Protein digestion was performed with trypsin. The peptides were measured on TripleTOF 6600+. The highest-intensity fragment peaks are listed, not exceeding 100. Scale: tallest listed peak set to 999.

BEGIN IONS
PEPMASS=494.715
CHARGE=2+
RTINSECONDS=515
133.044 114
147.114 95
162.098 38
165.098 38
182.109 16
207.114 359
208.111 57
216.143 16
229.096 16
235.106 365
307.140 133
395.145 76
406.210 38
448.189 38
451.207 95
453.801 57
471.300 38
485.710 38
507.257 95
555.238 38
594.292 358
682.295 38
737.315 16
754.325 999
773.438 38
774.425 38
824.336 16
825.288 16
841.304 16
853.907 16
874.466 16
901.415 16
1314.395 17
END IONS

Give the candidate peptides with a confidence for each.
SFC[Carbamidomethyl]STVC[Carbamidomethyl]K
Probability: 0.99

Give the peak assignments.
133.044 immonium C(cam), 147.114 y1+, 207.114 a2+, 235.106 b2+, 307.140 y2+, 395.145 b3+, 406.210 y3+, 448.189 int(C[Carbamidomethyl]STV), 451.207 y7++, 485.710 parent-H2O++, 507.257 y4+, 594.292 y5+, 682.295 b6+, 754.325 y6+